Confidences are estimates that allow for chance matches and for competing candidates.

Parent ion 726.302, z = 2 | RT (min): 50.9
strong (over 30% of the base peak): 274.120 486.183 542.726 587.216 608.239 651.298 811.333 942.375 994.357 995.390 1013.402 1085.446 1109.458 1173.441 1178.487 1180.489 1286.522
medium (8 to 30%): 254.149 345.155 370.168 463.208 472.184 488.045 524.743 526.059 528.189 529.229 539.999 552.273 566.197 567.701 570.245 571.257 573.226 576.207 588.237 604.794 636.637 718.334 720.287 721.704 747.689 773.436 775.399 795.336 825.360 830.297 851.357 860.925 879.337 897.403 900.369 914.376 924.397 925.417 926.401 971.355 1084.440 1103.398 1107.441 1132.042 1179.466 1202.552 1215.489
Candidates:
1. IC(+57.02)ALDDHVC(+57.02)MAF: 99%
Modified residues: carbamidomethylation on C2 and carbamidomethylation on C9 | Formula: C61H94N16O19S3 | Cleavages seen: 9 of 11 | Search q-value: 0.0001 | Neutral mass: 1450.589 Da | Cleavage: one end was not made by the enzyme | Order not shown by the fragments: I1-C2, D6-H7
Peak identities: 528.19: y4; 879.34: y7; 994.36: y8; 1107.44: y9; 1178.49: y10; 274.12: b2; 345.16: b3; 825.36: b7; 1084.44: b9; 542.73: b9++; 1215.49: b10; 608.24: b10++; 1286.52: b11

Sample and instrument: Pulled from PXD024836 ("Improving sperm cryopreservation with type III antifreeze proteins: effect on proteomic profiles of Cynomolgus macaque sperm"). Sample details: organism: Macaca fascicularis; material: sperm. Protease: trypsin. Instrument: timsTOF Pro.